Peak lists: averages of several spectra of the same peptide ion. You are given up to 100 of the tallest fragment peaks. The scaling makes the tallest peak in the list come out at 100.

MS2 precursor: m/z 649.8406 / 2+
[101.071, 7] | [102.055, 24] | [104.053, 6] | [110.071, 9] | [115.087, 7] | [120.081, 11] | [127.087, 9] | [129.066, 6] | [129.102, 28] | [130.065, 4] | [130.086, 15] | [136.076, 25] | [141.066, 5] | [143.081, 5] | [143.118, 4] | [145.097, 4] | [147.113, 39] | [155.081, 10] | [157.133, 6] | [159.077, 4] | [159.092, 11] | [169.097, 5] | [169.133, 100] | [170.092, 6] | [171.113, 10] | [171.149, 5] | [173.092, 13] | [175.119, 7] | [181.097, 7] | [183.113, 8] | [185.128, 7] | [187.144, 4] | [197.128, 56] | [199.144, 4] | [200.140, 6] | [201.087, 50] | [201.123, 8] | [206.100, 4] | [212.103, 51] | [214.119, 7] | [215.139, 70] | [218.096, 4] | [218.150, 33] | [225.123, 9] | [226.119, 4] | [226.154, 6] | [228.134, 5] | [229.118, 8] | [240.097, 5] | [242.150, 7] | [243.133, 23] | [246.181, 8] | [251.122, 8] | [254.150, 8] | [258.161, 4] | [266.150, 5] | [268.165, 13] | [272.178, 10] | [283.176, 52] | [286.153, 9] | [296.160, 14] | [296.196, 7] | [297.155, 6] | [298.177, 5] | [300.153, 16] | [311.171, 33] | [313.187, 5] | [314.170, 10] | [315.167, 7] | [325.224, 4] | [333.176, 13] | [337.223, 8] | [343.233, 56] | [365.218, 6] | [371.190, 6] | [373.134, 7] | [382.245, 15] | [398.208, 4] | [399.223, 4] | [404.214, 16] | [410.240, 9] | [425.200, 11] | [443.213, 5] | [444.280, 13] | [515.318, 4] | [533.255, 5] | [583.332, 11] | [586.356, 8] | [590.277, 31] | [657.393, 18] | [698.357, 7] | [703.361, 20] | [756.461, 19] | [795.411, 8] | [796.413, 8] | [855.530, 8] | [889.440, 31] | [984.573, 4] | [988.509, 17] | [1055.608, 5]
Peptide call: GGPVVWLGEADAK
Reliability: 99%
Lower-ranked matches: none
Modifications: none | Monoisotopic mass: 1297.6667 Da | Backbone bonds with an ion: 10 of 12
Marked peaks:
m/z 102.055: imm E
m/z 129.102: y1-H2O+
m/z 130.086: y1-NH3+
m/z 147.113: y1+
m/z 159.092: imm W
m/z 200.140: y2-H2O+
m/z 201.123: y2-NH3+
m/z 212.103: b3+
m/z 218.150: y2+
m/z 254.150: internal GPV
m/z 283.176: a4+
m/z 296.196: internal PVV
m/z 300.153: internal LGE
m/z 311.171: b4+
m/z 315.167: y3-H2O+
m/z 333.176: y3+
m/z 371.190: internal LGEA
m/z 373.134: internal GEAD
m/z 382.245: a5+
m/z 404.214: y4+
m/z 410.240: b5+
m/z 533.255: y5+
m/z 590.277: y6+
m/z 703.361: y7+
m/z 889.440: y8+
m/z 988.509: y9+

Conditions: Organism: Escherichia coli. Ion dissociation was performed by HCD.